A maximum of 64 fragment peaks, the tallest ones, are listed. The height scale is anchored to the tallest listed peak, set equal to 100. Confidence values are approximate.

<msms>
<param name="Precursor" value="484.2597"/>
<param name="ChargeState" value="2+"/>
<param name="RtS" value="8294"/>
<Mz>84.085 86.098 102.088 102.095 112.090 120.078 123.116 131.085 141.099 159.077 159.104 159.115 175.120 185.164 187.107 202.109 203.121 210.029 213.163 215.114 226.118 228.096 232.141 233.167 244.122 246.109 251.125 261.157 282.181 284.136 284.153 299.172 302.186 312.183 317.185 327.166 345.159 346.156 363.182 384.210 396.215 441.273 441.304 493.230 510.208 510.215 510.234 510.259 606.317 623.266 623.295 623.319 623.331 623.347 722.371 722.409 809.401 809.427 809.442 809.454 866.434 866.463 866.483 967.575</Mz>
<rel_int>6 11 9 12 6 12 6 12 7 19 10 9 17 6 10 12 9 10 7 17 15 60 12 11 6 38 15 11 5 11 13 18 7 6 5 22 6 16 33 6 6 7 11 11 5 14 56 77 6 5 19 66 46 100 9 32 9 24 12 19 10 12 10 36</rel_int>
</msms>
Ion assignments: 510.26 -> y4; 228.10 -> b3-18; 623.33 -> y5; 246.11 -> b3; 363.18 -> y3; 722.41 -> y6; 809.43 -> y7; 327.17 -> b4-18; 159.08 -> b2; 175.12 -> y1; 215.11 -> y2-17; 346.16 -> y3-17; 131.09 -> a2; 866.46 -> y8; 232.14 -> y2; 120.08 -> imm. F; 493.23 -> y4-17; 233.17 -> LF-28 internal; 261.16 -> LF internal; 86.10 -> imm. L/I; 187.11 -> SV internal; 159.12 -> SV-28 internal; 213.16 -> VL internal; 185.16 -> VL-28 internal; 606.32 -> y5-17; 396.22 -> y7-18(2+); 112.09 -> imm. R-17
Suggested sequence: TGSVLFMGR
Certainty: 99%
Chemical formula: C42H70N12O12S; Precursor error: +9.5 ppm; Cleavages seen: 8 of 8; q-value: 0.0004; Neutral mass: 966.505 Da; Stretches of unproven order: none

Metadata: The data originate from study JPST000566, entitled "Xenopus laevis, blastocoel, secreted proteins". Origin (species): Xenopus laevis. The peptides result from digestion with trypsin.